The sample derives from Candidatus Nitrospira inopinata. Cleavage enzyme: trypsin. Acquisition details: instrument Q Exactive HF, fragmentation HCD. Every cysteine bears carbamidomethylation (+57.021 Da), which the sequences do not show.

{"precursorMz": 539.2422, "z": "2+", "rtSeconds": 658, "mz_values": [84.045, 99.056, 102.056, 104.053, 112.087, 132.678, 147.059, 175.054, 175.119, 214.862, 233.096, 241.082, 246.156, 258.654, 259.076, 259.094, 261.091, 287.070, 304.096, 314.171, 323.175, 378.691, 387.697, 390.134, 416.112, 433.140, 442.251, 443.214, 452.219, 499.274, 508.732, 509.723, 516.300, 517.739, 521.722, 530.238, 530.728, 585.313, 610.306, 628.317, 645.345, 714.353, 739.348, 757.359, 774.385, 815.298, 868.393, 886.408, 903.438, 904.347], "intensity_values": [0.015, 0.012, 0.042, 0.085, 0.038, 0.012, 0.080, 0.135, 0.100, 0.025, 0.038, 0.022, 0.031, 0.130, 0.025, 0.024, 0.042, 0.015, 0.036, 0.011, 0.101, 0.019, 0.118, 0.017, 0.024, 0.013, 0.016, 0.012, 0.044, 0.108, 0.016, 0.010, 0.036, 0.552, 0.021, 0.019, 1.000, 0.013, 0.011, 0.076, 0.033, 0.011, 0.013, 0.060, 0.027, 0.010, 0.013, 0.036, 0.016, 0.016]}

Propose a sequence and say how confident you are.
[+43.0058]-MEEEGGRAR, probability 90%

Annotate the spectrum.
ion	m/z
y1 +R	175.12
y2 +A	246.16
y5 +GGR	516.30
y5++	258.65
y6 +E	645.35
y6++	323.18
y7 +E	774.39
y7++	387.70
y8++ +E	452.22
b1 +[+43.0058]-M	175.05
b2 +E	304.10
b3 +E	433.14
y4-NH3	442.25
y5-NH3	499.27
y6-NH3	628.32
y6-H2O++	314.17
y7-NH3	757.36
y7-H2O++	378.69
y8-NH3	886.41
y8-H2O++	443.21
b7-NH3	815.30
a1	147.06
precursor-H2O++	530.24
precursor-NH3++	530.73
int EE-H2O	241.08
int EE	259.09
immonium E-H2O	84.05
immonium E	102.06
immonium M	104.05
immonium R-NH3	112.09